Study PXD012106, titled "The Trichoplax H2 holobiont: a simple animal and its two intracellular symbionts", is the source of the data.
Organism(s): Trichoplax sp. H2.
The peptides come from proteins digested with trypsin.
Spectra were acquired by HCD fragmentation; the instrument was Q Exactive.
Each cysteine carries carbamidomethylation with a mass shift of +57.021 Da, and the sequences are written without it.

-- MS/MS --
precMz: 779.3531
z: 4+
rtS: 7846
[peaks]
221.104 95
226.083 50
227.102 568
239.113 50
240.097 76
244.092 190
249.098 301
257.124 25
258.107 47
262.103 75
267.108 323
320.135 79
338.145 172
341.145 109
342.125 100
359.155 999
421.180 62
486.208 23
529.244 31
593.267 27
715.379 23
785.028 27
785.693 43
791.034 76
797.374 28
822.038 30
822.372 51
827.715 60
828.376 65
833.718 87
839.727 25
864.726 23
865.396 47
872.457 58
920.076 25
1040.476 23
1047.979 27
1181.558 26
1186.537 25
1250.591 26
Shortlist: {"EHATTAAQQHLVDQMQHSVSGNQQEPEN": "60%", "other": "40%"}
Observed mass: 3113.383 Da
Fragment assignments: int EP (227.102); a2 (239.113); int QE-H2O (240.097); y2-H2O (244.092); b2-H2O (249.098); int QQ (257.124); int QE (258.107); y2 (262.103); b2 (267.108); b3-H2O (320.135); b3 (338.145); y3-H2O (341.145); y3-NH3 (342.125); y3 (359.155); b4-H2O (421.180); b10-H2O++ (529.244); b6-H2O (593.267); b22+++ (791.034); b23+++ (833.718)